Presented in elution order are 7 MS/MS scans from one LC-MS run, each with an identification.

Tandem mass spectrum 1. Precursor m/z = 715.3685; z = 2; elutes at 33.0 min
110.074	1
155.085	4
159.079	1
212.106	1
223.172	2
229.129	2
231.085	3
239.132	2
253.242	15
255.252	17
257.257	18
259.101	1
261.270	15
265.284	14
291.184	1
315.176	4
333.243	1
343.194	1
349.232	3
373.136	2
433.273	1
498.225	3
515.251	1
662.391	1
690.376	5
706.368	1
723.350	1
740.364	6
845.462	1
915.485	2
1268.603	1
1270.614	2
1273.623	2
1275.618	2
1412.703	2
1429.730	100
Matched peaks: y5 515.251 | y8 740.364 | b1 433.273 | b3 690.376 | b6 915.485 | y5-17 498.225 | y8-17 723.350 | a3 662.391 | precursor-18^2+ 706.368 | precursor 1429.730
ID: (+304.21)-QQEPGAPGGER - 90%
Modifications: a TMTpro tag on the N-terminus; Molecular formula: C53[13C]7H97N17[15N]2O21; Source protein: Proton myo-inositol cotransporter (LOC100750437, A0A061IIP9); Taxon: Cricetulus griseus

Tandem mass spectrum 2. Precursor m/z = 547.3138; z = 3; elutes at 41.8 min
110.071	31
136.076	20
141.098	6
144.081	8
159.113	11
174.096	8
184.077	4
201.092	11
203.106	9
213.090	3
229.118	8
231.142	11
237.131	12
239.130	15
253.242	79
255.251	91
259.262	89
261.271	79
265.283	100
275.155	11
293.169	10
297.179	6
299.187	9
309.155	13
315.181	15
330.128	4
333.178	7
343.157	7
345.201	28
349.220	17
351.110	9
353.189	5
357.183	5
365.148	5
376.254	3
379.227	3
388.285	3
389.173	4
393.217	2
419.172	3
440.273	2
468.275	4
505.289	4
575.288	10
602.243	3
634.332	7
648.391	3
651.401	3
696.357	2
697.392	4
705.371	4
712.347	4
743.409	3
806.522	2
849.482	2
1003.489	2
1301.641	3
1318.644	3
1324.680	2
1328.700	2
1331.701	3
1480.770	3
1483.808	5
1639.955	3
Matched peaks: y4 806.522 | y5^2+ 468.275 | b1 376.254 | b2 505.289 | b3 634.332 | b4 705.371
ID: (+304.21)-AEEAEAQK(+304.21)R - 90%
Modifications: a TMTpro tag on the N-terminus and a TMTpro tag on K8; Molecular formula: C57[13C]14H120N16[15N]4O23

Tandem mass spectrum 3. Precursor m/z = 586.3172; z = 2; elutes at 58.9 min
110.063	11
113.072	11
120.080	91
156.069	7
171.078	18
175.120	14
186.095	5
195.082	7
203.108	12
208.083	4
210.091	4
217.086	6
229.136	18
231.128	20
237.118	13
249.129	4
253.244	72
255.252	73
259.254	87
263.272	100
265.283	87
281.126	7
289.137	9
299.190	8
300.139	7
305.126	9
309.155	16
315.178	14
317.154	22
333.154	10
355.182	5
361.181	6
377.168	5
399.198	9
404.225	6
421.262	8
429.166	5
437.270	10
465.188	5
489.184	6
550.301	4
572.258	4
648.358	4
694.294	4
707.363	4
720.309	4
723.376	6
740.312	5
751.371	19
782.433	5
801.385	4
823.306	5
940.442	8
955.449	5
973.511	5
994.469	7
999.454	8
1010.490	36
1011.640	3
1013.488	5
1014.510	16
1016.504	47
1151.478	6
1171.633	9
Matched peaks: y1 175.120 | y3 421.262 | y4 550.301 | b4 751.371 | y3-17 404.225 | precursor 1171.633 | imm. F 120.080
ID: (+304.21)-TSEEFVR - 90%
Modifications: a TMTpro tag on the N-terminus; Molecular formula: C45[13C]7H83N11[15N]2O17; Source protein: Lipopolysaccharide-responsive and beige-like anchor protein (Lrba, A0A9J7F2H9); Taxon: Cricetulus griseus

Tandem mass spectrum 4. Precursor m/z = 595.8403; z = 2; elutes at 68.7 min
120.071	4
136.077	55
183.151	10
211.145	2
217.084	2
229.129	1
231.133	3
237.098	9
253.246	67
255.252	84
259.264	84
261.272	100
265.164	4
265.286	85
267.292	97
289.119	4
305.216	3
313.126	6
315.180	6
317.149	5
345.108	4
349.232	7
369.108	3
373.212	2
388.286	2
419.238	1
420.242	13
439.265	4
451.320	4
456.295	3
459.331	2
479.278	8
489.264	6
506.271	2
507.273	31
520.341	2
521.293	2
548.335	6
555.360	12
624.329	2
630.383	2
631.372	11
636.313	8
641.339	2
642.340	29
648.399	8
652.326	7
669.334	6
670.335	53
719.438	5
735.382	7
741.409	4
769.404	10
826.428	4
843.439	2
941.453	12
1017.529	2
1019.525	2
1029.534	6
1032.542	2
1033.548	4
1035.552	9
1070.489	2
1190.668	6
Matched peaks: y4 456.295 | y5 555.360 | b2 521.293 | b3 636.313 | b4 735.382 | y2-17 229.129 | y4-17 439.265 | precursor 1190.668 | cleaved tag 305.216
ID: (+304.21)-TDDVPLAR - 90%
Modifications: a TMTpro tag on the N-terminus; Molecular formula: C45[13C]7H88N12[15N]2O17

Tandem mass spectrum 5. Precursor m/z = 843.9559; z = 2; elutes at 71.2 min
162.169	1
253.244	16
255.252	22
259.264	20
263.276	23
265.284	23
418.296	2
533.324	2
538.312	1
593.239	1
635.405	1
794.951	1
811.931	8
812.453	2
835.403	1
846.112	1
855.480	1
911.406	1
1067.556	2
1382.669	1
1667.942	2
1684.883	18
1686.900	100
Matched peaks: y5 855.480 | y7 1067.556 | b1 418.296 | b2 533.324 | precursor 1686.900
ID: (+304.21)-IDSPDTTDSK(+304.21) - 90%
Modifications: a TMTpro tag on the N-terminus and a TMTpro tag on K10; Molecular formula: C59[13C]14H121N13[15N]4O27; Source protein: 5'-3' exoribonuclease 1 (Xrn1, G3GSY8); Taxon: Cricetulus griseus

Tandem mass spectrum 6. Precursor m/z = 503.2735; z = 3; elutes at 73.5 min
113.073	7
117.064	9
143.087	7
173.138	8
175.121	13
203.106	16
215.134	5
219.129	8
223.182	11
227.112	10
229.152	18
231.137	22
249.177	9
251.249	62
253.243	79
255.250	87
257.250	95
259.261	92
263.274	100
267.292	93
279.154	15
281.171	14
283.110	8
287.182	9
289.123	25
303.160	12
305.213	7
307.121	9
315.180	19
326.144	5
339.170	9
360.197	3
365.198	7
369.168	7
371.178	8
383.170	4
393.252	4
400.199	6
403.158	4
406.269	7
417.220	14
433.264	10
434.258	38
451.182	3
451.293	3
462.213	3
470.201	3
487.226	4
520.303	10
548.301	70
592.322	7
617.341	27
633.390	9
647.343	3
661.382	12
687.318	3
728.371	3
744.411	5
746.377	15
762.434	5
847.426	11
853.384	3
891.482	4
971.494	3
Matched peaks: y1 175.121 | y3 360.197 | y4 417.220 | y6 617.341 | y7 746.377 | y8 847.426 | b1 434.258 | b2 548.301 | b3 661.382 | b4 762.434 | b5 891.482 | y4-17 400.199 | y5-17 487.226 | y7-18 728.371 | b4-18 744.411 | a1 406.269 | a2 520.303 | a3 633.390 | cleaved tag 305.213
ID: (+304.21)-ENLTELSGGQR - 99%
Modifications: a TMTpro tag on the N-terminus; Molecular formula: C56[13C]7H107N17[15N]2O23

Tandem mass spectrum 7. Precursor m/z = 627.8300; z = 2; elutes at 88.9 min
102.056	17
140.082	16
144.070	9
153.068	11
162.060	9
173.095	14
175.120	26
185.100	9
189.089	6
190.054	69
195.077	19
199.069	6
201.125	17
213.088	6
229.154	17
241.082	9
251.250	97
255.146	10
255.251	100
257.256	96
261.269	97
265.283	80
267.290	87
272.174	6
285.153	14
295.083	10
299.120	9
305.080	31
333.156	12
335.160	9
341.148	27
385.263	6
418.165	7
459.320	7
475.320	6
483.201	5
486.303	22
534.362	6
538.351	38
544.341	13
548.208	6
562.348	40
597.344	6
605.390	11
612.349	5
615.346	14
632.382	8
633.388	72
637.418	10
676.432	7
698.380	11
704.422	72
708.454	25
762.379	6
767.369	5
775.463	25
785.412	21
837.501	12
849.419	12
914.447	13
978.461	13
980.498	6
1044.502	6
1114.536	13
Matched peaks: y2 538.351 | y3 637.418 | y4 708.454 | y5 837.501 | b1 190.054 | b2 305.080 | b3 418.165 | b2-64 241.082 | a1 162.060 | imm. E 102.056
ID: (+42.01)-M(+15.99)DLEAVSK(+304.21) - 90%
Modifications: acetylation on the N-terminus, oxidation on M1 and a TMTpro tag on K8; Molecular formula: C47[13C]7H92N10[15N]2O19S; Source protein: Phosphoacetylglucosamine mutase (Pgm3, G3GTC9); Taxon: Cricetulus griseus
Probable second peptide in the scan: (+304.21)-LGSAAAEESM(+15.99)ETLPR/3 at m/z 627.99, with y1 175.120 | y2 272.174 | b2 475.320 | y4 486.303 | b3 562.348 | y5 615.346 | b4 633.388 | b5 704.422 | y6 762.379 | b6 775.463 | y7 849.419 | y8 978.461

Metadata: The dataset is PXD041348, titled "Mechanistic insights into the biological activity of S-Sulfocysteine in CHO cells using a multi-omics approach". The sample derives from Cricetulus griseus. Protease used: trypsin. Instrument | timsTOF Pro.